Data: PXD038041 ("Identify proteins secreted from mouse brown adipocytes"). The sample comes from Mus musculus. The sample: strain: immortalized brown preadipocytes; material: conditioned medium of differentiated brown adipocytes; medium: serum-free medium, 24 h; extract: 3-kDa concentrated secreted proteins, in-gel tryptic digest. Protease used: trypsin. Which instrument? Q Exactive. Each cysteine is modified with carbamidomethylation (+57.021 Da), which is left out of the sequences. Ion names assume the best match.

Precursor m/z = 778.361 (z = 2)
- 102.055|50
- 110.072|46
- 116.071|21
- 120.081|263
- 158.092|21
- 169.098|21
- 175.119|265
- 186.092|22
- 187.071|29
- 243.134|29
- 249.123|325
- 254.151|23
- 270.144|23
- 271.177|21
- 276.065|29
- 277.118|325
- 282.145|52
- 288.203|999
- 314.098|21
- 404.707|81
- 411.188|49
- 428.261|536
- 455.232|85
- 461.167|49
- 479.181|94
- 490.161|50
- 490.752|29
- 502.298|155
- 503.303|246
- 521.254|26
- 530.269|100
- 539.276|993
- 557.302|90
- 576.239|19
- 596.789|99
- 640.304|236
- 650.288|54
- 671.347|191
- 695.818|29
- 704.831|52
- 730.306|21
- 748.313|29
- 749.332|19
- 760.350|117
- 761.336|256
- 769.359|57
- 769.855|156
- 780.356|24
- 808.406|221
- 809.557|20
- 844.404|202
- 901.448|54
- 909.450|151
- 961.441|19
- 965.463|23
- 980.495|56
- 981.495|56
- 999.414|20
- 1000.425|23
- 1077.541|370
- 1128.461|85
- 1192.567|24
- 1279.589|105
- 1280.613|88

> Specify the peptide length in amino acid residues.
14 residues long.

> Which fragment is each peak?
175.12  y1
428.26  y4
557.30  y5
671.35  y6
808.41  y7
404.71  y7^2
909.45  y8
455.23  y8^2
980.50  y9
490.75  y9^2
1077.54  y10
539.28  y10^2
1192.57  y11
596.79  y11^2
1279.59  y12
640.30  y12^2
704.83  y13^2
277.12  b2
479.18  b4
576.24  b5
748.31  b7
999.41  b9
1128.46  b10
158.09  y1-17
530.27  y10-18^2
695.82  y13-18^2
461.17  b4-18
730.31  b7-18
249.12  a2
769.36  parent-18^2
769.86  parent-17^2
169.10  int(PA)
254.15  int(PGV)
270.14  int(PAT)
650.29  int(PATHNE)
102.06  imm. E
110.07  imm. H
120.08  imm. F
981.50  y9 iso1
1000.43  b9 iso1

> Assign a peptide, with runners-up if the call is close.
1. FESDPATHNEPGVR - 0.99

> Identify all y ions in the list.
y1, y4, y5, y6, y7, y8, y9, y10, y11, y12 and y13.

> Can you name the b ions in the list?
b2, b4, b5, b7, b9 and b10.

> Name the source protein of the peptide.
Septin-11 (Septin11, Q8C1B7), residues 66 to 79.